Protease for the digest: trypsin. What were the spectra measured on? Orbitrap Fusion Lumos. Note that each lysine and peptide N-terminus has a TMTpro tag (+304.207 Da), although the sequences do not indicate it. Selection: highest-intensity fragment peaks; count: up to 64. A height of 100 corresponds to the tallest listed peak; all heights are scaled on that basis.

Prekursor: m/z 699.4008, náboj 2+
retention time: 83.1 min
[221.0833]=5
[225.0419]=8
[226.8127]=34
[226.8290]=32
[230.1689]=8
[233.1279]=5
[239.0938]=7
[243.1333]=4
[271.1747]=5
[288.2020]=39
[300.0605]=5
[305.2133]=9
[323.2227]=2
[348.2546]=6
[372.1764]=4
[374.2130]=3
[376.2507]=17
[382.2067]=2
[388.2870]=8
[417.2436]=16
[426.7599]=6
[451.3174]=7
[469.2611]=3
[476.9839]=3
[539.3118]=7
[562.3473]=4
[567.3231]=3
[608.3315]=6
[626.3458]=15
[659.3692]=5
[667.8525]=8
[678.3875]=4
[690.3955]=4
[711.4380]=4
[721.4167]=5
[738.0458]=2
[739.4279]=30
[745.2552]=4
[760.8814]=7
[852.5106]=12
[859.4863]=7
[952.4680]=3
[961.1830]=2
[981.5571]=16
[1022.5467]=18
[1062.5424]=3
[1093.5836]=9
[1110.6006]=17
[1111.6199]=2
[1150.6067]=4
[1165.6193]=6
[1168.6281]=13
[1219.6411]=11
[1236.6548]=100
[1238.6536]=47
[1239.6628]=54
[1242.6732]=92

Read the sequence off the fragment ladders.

For the precursor at m/z 699.4008 in charge state 2+, the neutral mass is 1396.787 Da.

y series read C-terminus first; origin at water plus a proton (19.018):
y2 288.2020: +269.1842 = possibly L/I + R (order not shown)
y3 417.2436: +129.0416 = a mass that would fit E
y5 659.3692: +242.1256 = possibly E + L/I (order not shown)
y7 859.4863: +200.1171 = possibly L/I + S, or T + V (order not shown)
y8 1022.5467: +163.0604 = Y
Delta (MH+ - last y): 375.25 = A with the terminal +304.21

b ions, from the N-terminus, starting at a proton (1.007):
b1 376.2507: +375.2434 = A with the terminal +304.21
b2 539.3118: +163.0611 = Y
b3 626.3458: +87.0340 = S
b4 739.4279: +113.0821 = L/I
b5 852.5106: +113.0827 = L/I
b6 981.5571: +129.0465 = E
b7 1110.6006: +129.0435 = a mass that would fit E
Last b ion to MH+ minus water: 269.18 = possibly L/I + R (order not shown)

Sequence with mass gaps: AYSLLE(129.0435 Da)(269.1842 Da). L stands for leucine or isoleucine, which have the same mass.

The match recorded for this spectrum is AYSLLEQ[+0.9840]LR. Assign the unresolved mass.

129.0435 = Q[+0.9840] (calculated 129.043)
269.1842 = LR (calculated 269.185)
Calculated mass 1396.789 Da; observed 1396.787 Da.

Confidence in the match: confident, 99%
Peak identities: y2+ at 288.2020, b4+ at 739.4279, y8+ at 1022.5467, b1+ at 376.2507, b7+ at 1110.6006, y3+ at 417.2436, b6+ at 981.5571, b3+ at 626.3458, b5+ at 852.5106, tag ion at 305.2133, y7+ at 859.4863, b2+ at 539.3118, a1+ at 348.2546, b3-H2O+ at 608.3315, y2-NH3+ at 271.1747, y5+ at 659.3692, b4-H2O+ at 721.4167, int LEQ[+0.9840] at 372.1764, precursor-H2O++ at 690.3955, a4+ at 711.4380